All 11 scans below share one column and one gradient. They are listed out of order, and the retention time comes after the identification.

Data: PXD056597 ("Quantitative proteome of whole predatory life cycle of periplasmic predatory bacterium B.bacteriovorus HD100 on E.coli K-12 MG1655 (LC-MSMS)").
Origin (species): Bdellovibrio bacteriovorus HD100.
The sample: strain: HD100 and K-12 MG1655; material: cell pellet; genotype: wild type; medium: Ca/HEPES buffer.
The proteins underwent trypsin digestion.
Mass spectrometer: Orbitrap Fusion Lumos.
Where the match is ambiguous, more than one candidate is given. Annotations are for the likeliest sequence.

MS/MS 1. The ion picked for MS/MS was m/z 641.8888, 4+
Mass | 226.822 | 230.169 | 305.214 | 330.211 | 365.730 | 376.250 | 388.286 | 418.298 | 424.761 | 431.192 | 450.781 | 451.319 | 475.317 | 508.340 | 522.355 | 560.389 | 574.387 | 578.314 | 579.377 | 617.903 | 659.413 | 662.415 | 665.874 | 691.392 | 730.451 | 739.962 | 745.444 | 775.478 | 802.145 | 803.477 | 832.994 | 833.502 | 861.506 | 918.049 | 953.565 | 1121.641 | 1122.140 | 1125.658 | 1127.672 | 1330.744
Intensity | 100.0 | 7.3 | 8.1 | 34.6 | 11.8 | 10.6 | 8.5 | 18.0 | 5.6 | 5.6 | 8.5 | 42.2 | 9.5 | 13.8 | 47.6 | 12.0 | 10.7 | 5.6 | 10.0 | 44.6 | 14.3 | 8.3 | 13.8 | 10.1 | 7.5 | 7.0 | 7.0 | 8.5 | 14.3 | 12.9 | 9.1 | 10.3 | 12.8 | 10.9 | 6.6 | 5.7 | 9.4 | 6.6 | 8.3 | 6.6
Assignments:
305.214 tag ion
330.211 y3 2+
365.730 y4 2+
376.250 b1
431.192 internal DPFA
450.781 y6 2+
451.319 y1
475.317 b2
522.355 y2
560.389 b5 2+
574.387 b3
617.903 b6 2+
659.413 y3
665.874 y10 2+
730.451 y4
739.962 b8 2+
775.478 b9 2+
832.994 b10 2+
833.502 b10 2+ isotope
861.506 b11 2+
918.049 b12 2+
953.565 b13 2+
1330.744 y10
Rank 1: [TMTpro]-AVVLK[TMTpro]DPFADGLAHAK[TMTpro] (firm, 99%)
Recorded at 76.0 min

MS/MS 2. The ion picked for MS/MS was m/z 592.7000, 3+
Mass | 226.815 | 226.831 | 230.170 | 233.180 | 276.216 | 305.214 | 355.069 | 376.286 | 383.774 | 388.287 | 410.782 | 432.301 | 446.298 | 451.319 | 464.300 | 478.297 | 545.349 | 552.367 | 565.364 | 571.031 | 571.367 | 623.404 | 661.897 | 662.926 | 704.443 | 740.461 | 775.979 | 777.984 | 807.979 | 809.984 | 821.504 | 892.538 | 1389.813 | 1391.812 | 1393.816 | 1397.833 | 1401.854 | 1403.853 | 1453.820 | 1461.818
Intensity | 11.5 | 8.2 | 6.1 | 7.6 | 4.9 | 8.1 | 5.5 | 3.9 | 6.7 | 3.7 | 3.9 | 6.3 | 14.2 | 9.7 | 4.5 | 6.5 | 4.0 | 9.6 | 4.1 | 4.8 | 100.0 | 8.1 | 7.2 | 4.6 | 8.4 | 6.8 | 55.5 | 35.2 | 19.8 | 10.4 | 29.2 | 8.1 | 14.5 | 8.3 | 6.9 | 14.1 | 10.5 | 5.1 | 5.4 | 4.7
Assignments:
305.214 tag ion
451.319 y1
478.297 b3 2+
552.367 y2
571.367 precursor-CH4SO 3+
623.404 y3
662.926 y7 2+
821.504 y5
892.538 y6
Rank 1: [TMTpro]-M[Oxidation]K[TMTpro]APTATK[TMTpro] (firm, 99%)
Recorded at 38.1 min

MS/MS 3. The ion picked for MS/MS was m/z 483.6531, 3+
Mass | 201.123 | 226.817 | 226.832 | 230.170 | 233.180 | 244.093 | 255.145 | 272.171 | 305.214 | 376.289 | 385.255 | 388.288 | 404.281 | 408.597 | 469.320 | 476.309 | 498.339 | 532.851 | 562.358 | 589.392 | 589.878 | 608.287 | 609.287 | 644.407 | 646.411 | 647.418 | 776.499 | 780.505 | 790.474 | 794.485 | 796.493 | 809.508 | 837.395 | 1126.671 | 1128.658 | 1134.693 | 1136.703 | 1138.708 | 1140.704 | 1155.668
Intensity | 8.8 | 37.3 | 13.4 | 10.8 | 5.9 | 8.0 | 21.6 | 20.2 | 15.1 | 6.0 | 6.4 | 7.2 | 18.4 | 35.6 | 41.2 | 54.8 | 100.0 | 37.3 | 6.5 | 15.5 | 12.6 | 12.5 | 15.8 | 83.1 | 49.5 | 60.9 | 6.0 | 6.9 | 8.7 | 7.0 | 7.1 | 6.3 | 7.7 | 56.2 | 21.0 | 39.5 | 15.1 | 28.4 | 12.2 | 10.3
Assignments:
255.145 y2-NH3
272.171 y2
305.214 tag ion
376.289 a1
385.255 y3
404.281 b1
476.309 b3 2+
498.339 y4
532.851 b4 2+
589.392 b5 2+
Rank 1: [TMTpro]-VK[TMTpro]DLLPR (good, 95%)
Recorded at 63.9 min

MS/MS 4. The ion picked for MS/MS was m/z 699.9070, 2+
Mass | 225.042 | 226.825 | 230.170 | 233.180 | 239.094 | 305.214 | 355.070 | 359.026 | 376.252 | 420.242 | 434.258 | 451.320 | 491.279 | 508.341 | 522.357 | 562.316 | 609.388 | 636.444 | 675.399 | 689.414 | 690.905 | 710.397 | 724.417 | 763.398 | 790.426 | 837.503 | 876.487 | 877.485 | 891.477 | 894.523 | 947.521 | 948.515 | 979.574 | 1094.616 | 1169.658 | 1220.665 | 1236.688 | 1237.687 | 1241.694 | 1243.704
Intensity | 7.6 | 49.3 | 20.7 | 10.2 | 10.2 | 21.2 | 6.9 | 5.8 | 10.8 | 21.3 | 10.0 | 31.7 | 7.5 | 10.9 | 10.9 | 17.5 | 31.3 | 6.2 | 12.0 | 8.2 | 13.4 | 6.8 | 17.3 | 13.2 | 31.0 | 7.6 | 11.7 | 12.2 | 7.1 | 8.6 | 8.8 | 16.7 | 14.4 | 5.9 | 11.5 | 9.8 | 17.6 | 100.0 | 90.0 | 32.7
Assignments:
305.214 tag ion
420.242 b1
451.320 y1
491.279 b2
562.316 b3
609.388 y3
675.399 b4
690.905 precursor-H2O 2+
724.417 y4
790.426 b5
837.503 y5
979.574 y7
Rank 1: [TMTpro]-DAALDGTK[TMTpro] (good, 95%)
Another precursor seems to contribute: [TMTpro]-EAALSDGK[TMTpro] (2+), giving y2 508.341, b4 689.414, y4 710.397, b6 891.477, y6 894.523
Recorded at 46.0 min

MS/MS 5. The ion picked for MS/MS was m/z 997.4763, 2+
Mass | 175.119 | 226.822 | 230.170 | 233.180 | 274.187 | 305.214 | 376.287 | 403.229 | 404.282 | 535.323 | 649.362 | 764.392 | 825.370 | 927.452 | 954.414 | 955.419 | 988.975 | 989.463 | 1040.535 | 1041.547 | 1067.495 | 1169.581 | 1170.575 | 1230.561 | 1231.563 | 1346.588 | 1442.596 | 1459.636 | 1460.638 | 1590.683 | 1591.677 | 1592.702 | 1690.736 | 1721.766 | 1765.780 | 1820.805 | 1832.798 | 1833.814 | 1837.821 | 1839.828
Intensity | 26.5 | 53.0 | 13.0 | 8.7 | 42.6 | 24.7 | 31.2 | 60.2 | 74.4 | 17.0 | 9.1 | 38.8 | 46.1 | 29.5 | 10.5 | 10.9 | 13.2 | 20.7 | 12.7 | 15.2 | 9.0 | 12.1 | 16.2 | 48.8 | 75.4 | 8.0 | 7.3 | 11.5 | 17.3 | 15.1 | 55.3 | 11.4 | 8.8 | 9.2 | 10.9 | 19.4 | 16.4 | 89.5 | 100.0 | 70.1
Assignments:
175.119 y1
274.187 y2
305.214 tag ion
376.287 a1
403.229 y3
404.282 b1
535.323 b2
649.362 b3
764.392 b4
825.370 y7
927.452 b5
954.414 y8
955.419 y8 isotope
1040.535 b6
1041.547 b6 isotope
1067.495 y9
1169.581 b7
1170.575 b7 isotope
1230.561 y10
1442.596 y12-NH3
1459.636 y12
1460.638 y12 isotope
1590.683 y13
Rank 1: [TMTpro]-VMNDYLEGSYDEVR (firm, 99%)
Recorded at 70.2 min

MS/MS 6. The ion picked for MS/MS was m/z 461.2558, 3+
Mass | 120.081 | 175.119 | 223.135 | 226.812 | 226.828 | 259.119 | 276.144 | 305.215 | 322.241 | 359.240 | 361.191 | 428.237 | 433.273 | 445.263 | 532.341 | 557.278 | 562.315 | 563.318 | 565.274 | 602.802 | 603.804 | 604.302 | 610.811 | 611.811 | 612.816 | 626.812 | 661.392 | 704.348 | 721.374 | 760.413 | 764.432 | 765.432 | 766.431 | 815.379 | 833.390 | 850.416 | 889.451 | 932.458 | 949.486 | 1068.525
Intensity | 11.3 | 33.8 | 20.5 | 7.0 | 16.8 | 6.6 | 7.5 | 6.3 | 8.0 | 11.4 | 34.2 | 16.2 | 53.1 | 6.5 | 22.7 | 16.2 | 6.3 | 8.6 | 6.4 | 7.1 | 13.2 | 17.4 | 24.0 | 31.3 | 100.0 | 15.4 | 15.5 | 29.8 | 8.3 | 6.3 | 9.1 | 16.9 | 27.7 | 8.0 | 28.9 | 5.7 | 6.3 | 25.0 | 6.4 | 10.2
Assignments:
120.081 Imm-F
175.119 y1
223.135 y3 2+
305.215 tag ion
361.191 y5 2+
428.237 y3-NH3
433.273 b1
445.263 y3
532.341 b2
557.278 y4-NH3
704.348 y5-NH3
721.374 y5
833.390 y6-NH3
850.416 y6
932.458 y7-NH3
949.486 y7
Rank 1: [TMTpro]-QVEFENRR (firm, 99%)
Recorded at 36.3 min

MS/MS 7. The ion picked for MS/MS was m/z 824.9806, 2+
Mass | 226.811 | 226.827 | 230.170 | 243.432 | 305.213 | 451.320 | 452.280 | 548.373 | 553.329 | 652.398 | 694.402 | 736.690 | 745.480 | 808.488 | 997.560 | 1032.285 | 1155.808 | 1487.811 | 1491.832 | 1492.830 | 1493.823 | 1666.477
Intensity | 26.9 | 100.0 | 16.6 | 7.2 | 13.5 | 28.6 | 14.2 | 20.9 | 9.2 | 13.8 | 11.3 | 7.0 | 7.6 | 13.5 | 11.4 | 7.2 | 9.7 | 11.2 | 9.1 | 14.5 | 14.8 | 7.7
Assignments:
305.213 tag ion
451.320 y1
452.280 b1
553.329 b2
652.398 b3
694.402 y3
808.488 b5
997.560 y6
Rank 1: [TMTpro]-FTVGVFQDK[TMTpro] (firm, 99%)
Recorded at 78.0 min

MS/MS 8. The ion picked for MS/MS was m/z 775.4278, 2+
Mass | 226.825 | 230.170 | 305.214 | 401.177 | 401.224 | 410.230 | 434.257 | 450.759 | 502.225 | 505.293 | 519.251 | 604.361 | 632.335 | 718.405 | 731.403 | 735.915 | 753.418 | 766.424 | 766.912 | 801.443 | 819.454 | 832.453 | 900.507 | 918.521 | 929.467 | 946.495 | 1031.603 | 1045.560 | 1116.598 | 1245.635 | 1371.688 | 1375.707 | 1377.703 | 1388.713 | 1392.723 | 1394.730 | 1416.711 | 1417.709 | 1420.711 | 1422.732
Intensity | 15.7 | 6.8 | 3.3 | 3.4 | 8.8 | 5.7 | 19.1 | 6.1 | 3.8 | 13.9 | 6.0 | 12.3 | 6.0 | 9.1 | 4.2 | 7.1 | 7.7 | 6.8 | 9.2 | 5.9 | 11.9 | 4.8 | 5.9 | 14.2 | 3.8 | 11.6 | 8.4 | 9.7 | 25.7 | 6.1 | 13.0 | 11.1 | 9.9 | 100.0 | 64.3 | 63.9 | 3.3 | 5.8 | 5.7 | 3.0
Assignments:
305.214 tag ion
401.177 y3-NH3
434.257 b1
502.225 y4-NH3
505.293 b2
519.251 y4
604.361 b3
632.335 y5
718.405 b4
731.403 y6
766.424 precursor-H2O 2+
766.912 precursor-NH3 2+
801.443 b5-H2O
819.454 b5
832.453 y7
900.507 b6-H2O
918.521 b6
929.467 y8-NH3
946.495 y8
1031.603 b7
1045.560 y9
1116.598 y10
Rank 1: [TMTpro]-EAVNTVITNER (firm, 99%)
Recorded at 49.5 min

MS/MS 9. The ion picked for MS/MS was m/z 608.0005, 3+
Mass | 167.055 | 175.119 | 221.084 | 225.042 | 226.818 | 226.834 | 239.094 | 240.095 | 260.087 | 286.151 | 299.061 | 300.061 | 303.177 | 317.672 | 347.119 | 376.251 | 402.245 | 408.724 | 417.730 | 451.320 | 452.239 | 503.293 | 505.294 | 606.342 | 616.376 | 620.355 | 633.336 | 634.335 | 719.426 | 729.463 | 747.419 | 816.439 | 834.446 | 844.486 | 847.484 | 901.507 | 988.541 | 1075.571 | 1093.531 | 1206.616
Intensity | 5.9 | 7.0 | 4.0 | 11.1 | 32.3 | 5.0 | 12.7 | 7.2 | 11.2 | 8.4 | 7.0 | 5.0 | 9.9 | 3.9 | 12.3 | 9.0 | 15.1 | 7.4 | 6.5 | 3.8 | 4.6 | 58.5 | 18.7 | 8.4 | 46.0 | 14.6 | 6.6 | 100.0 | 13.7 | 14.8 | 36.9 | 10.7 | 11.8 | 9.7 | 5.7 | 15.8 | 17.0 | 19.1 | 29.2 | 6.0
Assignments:
175.119 y1
260.087 internal SGD
286.151 y3-NH3
303.177 y3
347.119 internal SSGD
376.251 b1
402.245 y4
503.293 y5
505.294 b2
606.342 a3
616.376 y6
634.335 b3
719.426 a4
729.463 y7
747.419 b4
816.439 b5-H2O
834.446 b5
844.486 y8
901.507 y9
988.541 y10
1075.571 y11
1093.531 b8
1206.616 b9
Rank 1: [TMTpro]-AEEISSGDLITVAGR (firm, 99%)
Recorded at 66.3 min

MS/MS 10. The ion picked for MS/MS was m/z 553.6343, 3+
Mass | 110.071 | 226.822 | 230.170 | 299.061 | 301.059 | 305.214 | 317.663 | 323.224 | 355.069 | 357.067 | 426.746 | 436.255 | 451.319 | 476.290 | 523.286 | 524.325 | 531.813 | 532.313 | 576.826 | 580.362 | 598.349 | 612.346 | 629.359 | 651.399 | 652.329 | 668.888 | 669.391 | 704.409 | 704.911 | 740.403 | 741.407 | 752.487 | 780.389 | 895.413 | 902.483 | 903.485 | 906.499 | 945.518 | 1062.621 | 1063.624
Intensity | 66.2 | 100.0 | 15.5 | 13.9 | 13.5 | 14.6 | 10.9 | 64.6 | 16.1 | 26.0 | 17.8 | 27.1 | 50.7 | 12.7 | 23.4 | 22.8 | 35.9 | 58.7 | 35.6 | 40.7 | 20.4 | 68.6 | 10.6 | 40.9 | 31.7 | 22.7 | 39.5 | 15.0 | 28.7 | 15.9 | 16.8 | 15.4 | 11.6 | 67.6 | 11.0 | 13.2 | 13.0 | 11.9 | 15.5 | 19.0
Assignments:
305.214 tag ion
436.255 b1
451.319 y1
523.286 b2
580.362 y2
651.399 y3
652.329 b3
780.389 b4
895.413 b5
Rank 1: [TMTpro]-MSEQDLAEK[TMTpro] (firm, 99%)
Recorded at 53.2 min

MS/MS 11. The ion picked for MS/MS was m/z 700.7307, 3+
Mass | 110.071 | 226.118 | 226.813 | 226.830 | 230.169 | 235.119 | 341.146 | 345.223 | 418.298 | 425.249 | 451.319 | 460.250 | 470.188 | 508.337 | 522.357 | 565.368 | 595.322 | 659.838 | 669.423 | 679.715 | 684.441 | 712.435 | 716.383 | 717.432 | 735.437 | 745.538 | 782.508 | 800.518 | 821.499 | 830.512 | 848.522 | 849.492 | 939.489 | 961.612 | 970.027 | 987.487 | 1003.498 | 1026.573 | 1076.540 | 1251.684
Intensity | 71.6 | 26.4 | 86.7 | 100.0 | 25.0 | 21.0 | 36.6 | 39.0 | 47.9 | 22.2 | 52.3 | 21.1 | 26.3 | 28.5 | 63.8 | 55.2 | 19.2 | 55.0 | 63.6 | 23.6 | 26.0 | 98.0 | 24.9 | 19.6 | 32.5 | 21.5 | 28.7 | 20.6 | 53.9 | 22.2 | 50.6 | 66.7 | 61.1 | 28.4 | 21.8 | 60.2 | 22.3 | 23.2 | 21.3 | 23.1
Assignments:
110.071 Imm-H
226.118 internal PQ
235.119 internal HP
341.146 internal PQD
418.298 b1
425.249 b4 2+
451.319 y1
470.188 internal PQDE
522.357 y2
565.368 b2
595.322 b7 2+
659.838 b8 2+
669.423 y3
684.441 a3
712.435 b3
716.383 b9 2+
782.508 y4
821.499 a4
849.492 b4
1026.573 y6
1251.684 y8
Rank 1: [TMTpro]-LFFHPQDELFAK[TMTpro] (firm, 99%)
Another precursor seems to contribute: [TMTpro]-MVVTLIHPIAM[Oxidation]DDGLR (3+), giving y3 345.223, y4 460.250, b4 735.437, b5 848.522
Recorded at 83.8 min